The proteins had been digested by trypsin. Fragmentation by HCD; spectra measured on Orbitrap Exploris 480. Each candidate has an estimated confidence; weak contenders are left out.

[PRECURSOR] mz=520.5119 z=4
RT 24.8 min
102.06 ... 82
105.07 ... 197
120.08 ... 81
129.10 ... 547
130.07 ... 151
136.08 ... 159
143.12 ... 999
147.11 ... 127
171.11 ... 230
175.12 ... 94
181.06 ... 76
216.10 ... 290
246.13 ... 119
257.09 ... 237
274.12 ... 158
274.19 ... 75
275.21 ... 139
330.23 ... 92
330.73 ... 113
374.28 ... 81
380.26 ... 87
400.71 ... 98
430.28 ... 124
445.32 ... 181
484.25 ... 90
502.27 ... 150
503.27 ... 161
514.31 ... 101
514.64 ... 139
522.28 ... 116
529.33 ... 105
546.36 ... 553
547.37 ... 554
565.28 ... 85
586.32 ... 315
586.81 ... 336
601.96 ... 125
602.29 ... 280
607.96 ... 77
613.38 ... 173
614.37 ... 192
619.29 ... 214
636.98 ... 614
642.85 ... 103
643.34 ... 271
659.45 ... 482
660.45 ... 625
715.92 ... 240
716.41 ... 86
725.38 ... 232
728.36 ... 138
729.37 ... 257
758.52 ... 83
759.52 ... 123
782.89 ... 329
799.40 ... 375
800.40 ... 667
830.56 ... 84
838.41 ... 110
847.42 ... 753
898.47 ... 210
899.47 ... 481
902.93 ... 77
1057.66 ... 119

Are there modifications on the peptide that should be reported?
No.

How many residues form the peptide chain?
Number of residues: 19.

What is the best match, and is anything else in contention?
1. AVSQEDYDKARAEADALAR, probability 0.99

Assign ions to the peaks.
mz,ion
143.12,a2
847.42,y15++
636.98,y17+++
799.40,y8-NH3
782.89,y14++
725.38,y13++
171.11,b2
136.08,Y immonium
728.36,y7-NH3
430.28,y4
838.41,y15-H2O++
175.12,y1
565.28,y15+++
102.06,E immonium
607.96,y16+++
902.93,y16-NH3++
Likely co-fragmented peptide: KPFEPEAVLTAVKK (3+), giving y1 147.11, y2 275.21, y3 374.28, y4 445.32, b4 502.27, y5 546.36, y6 659.45, y7 758.52, b8 898.47